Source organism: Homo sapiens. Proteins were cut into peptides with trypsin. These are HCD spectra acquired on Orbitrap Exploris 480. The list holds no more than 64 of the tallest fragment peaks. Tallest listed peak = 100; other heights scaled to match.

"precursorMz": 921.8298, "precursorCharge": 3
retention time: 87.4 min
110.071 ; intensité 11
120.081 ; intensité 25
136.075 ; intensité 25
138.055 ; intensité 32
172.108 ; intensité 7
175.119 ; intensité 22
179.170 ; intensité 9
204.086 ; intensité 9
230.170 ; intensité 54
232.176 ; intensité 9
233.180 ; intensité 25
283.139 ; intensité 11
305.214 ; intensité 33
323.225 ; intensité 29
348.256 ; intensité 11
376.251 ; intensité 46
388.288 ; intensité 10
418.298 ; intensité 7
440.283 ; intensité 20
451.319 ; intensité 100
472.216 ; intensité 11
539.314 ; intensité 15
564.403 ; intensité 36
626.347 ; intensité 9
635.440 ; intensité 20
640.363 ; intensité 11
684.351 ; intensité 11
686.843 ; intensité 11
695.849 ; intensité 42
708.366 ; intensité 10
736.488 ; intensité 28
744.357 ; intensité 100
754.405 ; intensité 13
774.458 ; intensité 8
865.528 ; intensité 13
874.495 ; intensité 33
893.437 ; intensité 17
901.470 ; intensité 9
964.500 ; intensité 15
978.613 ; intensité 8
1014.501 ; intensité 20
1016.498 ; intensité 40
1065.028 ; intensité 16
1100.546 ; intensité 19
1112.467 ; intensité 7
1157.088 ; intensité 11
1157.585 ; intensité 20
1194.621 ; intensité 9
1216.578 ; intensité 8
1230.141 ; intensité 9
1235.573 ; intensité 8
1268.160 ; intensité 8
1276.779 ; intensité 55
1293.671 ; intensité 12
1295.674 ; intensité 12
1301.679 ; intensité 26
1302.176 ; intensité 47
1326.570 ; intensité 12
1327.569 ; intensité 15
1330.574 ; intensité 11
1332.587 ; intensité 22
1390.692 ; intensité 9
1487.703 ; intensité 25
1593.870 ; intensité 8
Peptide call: [TMTpro]-AYTNFDAERDALNIETAIK[TMTpro], probability 0.99
Modifications: a TMTpro tag on the N-terminus and a TMTpro tag on K19
Theoretical neutral mass: 2762.4736 Da
Mass error: -2.2 ppm
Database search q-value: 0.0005
Observed mass: 2762.468 Da
Residues the ladder does not order: A7-E8, A11-N13
Ion assignments:
110.071 ; intensité 11 [none]
120.081 ; intensité 25 [immonium F]
136.075 ; intensité 25 [immonium Y]
138.055 ; intensité 32 [none]
172.108 ; intensité 7 [none]
175.119 ; intensité 22 [none]
179.170 ; intensité 9 [none]
204.086 ; intensité 9 [none]
230.170 ; intensité 54 [none]
232.176 ; intensité 9 [none]
233.180 ; intensité 25 [none]
283.139 ; intensité 11 [none]
305.214 ; intensité 33 [cleaved tag]
323.225 ; intensité 29 [none]
348.256 ; intensité 11 [a1]
376.251 ; intensité 46 [b1]
388.288 ; intensité 10 [none]
418.298 ; intensité 7 [none]
440.283 ; intensité 20 [none]
451.319 ; intensité 100 [y1]
472.216 ; intensité 11 [int(DAER)]
539.314 ; intensité 15 [b2]
564.403 ; intensité 36 [y2]
626.347 ; intensité 9 [none]
635.440 ; intensité 20 [y3]
640.363 ; intensité 11 [b3]
684.351 ; intensité 11 [none]
686.843 ; intensité 11 [b9^2]
695.849 ; intensité 42 [none]
708.366 ; intensité 10 [none]
736.488 ; intensité 28 [y4]
744.357 ; intensité 100 [b10^2]
754.405 ; intensité 13 [b4]
774.458 ; intensité 8 [y11^2]
865.528 ; intensité 13 [y5]
874.495 ; intensité 33 [y13^2]
893.437 ; intensité 17 [b13^2]
901.470 ; intensité 9 [b5]
964.500 ; intensité 15 [none]
978.613 ; intensité 8 [y6]
1014.501 ; intensité 20 [b15^2]
1016.498 ; intensité 40 [b6]
1065.028 ; intensité 16 [b16^2]
1100.546 ; intensité 19 [b17^2]
1112.467 ; intensité 7 [none]
1157.088 ; intensité 11 [b18^2]
1157.585 ; intensité 20 [b18^2 iso1]
1194.621 ; intensité 9 [y18^2]
1216.578 ; intensité 8 [b8]
1230.141 ; intensité 9 [none]
1235.573 ; intensité 8 [none]
1268.160 ; intensité 8 [none]
1276.779 ; intensité 55 [y9]
1293.671 ; intensité 12 [none]
1295.674 ; intensité 12 [none]
1301.679 ; intensité 26 [none]
1302.176 ; intensité 47 [none]
1326.570 ; intensité 12 [none]
1327.569 ; intensité 15 [none]
1330.574 ; intensité 11 [none]
1332.587 ; intensité 22 [none]
1390.692 ; intensité 9 [none]
1487.703 ; intensité 25 [b10]
1593.870 ; intensité 8 [none]